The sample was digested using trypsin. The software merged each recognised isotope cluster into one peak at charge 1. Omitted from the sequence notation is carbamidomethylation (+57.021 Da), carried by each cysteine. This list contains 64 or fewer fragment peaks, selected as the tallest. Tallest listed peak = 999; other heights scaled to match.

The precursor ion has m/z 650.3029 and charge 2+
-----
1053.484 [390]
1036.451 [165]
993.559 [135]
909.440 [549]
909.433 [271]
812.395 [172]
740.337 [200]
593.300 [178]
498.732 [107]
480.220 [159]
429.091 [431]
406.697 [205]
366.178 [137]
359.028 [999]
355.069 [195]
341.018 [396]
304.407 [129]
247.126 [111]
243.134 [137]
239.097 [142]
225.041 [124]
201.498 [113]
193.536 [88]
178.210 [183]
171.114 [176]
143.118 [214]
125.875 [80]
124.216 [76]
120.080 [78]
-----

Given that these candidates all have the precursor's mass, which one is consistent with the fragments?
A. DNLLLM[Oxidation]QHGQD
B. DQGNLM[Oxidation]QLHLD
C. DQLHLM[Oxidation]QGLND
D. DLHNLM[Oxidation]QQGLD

D, peptide DLHNLM[Oxidation]QQGLD. b and y ions that find a matching peak: 0 for A, 2 for B, 0 for C and 7 for D.

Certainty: 99%
Marked peaks: y2 at 247.126, b3 at 366.178, b4 at 480.220, b5 at 593.300, b6 at 740.337, b8 2+ at 498.732, b9 at 1053.484, b9-NH3 at 1036.451